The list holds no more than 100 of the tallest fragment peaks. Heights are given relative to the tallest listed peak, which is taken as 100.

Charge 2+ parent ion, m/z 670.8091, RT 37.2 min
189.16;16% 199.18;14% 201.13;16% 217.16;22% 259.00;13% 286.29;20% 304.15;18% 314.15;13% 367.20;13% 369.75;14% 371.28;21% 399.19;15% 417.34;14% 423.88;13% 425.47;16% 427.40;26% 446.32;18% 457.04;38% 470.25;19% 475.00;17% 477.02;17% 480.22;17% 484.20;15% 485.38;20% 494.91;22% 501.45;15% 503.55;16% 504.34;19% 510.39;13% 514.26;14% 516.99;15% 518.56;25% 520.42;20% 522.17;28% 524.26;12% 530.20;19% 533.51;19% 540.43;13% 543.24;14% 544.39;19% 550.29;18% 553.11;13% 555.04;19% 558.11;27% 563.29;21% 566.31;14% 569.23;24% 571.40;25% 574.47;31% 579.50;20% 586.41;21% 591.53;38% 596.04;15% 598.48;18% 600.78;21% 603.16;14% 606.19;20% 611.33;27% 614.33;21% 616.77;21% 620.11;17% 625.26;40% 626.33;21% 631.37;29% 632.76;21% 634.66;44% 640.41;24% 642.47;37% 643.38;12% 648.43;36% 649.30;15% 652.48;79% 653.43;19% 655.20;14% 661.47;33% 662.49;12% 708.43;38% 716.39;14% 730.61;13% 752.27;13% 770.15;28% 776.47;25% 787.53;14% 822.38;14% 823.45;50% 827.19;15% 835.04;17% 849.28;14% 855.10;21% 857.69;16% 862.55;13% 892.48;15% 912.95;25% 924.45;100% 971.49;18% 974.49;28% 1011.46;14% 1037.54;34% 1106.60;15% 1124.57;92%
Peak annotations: a2 189.16 | b2-H2O 199.18 | b2 217.16 | b3 304.15 | b4-H2O 399.19 | b4 417.34 | y4 522.17 | precursor-H2O++ 661.47 | y5 708.43 | y6 823.45 | y7 924.45 | y8 1037.54 | y9-H2O 1106.60 | y9 1124.57
ID: SESLTDWFEAR
Estimated confidence: 0.98
Modified residues: none
Error: -0.6 ppm
Intensity explained: 22%
Bonds covered: 6 of 10

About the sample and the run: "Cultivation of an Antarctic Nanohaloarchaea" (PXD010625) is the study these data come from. Sample details: run type: fraction series; organism: Candidatus Nanohaloarchaeum antarcticus with Halorubrum lacusprofundi (enrichment co-culture); material: cells (whole cell protein extract); extract: SDS-PAGE gel slice, in-gel trypsin digest; fraction: gel slice 95-175 kDa. The protease here was trypsin. Source instrument: Orbitrap Fusion Lumos. Fragment tolerance: 0.5 m/z.